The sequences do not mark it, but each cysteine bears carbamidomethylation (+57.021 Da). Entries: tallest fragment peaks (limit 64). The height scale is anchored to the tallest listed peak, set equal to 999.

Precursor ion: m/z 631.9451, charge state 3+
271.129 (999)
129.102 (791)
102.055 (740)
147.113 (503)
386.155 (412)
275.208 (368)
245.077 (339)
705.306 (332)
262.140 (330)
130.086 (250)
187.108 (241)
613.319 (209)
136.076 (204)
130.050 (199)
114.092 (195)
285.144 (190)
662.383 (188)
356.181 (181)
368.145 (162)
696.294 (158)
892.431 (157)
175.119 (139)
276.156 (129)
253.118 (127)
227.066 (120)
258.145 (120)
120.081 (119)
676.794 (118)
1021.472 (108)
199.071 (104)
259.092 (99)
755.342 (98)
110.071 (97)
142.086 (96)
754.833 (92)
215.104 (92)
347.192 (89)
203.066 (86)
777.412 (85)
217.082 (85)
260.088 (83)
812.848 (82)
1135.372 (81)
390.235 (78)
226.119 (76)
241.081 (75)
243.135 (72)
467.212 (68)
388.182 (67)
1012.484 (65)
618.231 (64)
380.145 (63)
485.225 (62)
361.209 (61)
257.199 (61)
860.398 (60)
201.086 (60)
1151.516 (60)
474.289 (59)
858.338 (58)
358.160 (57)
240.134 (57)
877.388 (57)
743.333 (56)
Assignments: 147.113 y1 | 275.208 y2 | 390.235 y3 | 662.383 y6 | 777.412 y7 | 892.431 y8 | 1021.472 y9 | 676.794 y12^2+ | 705.306 y13^2+ | 754.833 y14^2+ | 142.086 b1 | 271.129 b2 | 386.155 b3 | 485.225 b4 | 129.102 y1-18 | 130.086 y1-17 | 257.199 y2-18 | 187.108 y3-17^2+ | 696.294 y13-18^2+ | 253.118 b2-18 | 368.145 b3-18 | 467.212 b4-18 | 114.092 a1 | 243.135 a2 | 358.160 a3 | 203.066 int. SD | 215.104 int. DV | 217.082 int. ED-28 | 227.066 int. ED-18 | 241.081 int. EE-18 | 245.077 int. ED | 259.092 int. EE | 260.088 int. GSD | 388.182 int. DSGK | 102.055 Imm-E
Interpretation: [Formyl]-IEDVGSDEEDDSGKDKK
P(correct): 80%
Measured neutral mass: 1892.813 Da

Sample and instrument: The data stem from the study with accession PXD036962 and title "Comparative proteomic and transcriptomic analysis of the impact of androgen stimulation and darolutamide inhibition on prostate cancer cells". The sample was prepared from Homo sapiens. Sample conditions: strain: VCaP; material: prostate cancer cell line. The proteins were cleaved with trypsin. MS/MS on Q Exactive Plus, fragmentation by HCD.